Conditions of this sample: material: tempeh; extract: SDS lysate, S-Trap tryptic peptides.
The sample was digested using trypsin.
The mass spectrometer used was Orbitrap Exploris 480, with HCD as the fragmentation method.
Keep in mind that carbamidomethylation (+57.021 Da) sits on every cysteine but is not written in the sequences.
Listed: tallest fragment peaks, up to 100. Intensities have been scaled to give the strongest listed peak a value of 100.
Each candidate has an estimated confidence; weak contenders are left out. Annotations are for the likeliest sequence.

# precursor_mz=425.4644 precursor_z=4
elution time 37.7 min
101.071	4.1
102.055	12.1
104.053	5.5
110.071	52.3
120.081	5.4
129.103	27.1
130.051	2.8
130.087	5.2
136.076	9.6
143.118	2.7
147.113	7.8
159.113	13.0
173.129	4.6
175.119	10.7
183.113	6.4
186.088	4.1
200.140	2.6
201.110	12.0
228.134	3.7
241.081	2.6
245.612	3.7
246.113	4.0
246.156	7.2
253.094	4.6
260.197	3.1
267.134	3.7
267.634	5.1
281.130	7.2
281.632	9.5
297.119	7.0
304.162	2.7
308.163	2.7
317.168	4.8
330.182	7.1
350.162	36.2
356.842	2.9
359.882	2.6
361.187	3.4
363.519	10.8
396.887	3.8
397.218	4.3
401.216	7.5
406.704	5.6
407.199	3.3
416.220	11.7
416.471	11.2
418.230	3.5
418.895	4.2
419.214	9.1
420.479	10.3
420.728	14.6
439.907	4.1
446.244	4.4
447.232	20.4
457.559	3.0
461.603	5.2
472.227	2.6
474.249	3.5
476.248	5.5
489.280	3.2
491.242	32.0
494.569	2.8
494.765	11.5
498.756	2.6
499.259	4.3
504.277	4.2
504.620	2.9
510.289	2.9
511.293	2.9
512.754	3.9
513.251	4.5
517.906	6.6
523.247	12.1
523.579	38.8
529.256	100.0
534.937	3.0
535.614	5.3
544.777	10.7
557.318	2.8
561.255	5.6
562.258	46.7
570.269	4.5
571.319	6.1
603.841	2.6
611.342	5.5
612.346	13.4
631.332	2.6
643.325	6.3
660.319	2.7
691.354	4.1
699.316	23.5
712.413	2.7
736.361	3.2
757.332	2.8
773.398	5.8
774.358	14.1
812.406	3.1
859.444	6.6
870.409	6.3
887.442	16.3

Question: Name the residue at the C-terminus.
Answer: It is arginine (R).

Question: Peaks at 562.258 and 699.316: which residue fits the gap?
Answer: The gap is 137.058, which matches histidine (H), residue mass 137.059.

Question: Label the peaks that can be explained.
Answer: 175.119 y1 +R | 447.232 y4 +GQS | 562.258 y5 +D | 281.632 y5^2 | 699.316 y6 +H | 350.162 y6^2 | 812.406 y7 +I | 406.704 y7^2 | 472.227 y8^2 +M | 419.214 y11^3 +RGV | 457.559 y12^3 +D | 736.361 y13^2 +T | 491.242 y13^3 | 529.256 y14^3 +N | 228.134 b2 +IN | 887.442 b8 | 512.754 y9-H2O^2 | 513.251 y9-NH3^2 | 870.409 b8-NH3 | 200.140 a2 | 859.444 a8 | 186.088 internal GQ | 253.094 internal HD | 101.071 Imm-Q | 104.053 Imm-M | 110.071 Imm-H

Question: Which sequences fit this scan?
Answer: INTDRGVMIHDGQSR
Conf.: near certain, 99%
Likely also present: THHNAVTSYLK (3+, m/z 424.22): 147.113 y1 | 260.197 y2 | 510.289 y4 | 561.255 b5 | 611.342 y5 | 660.319 b6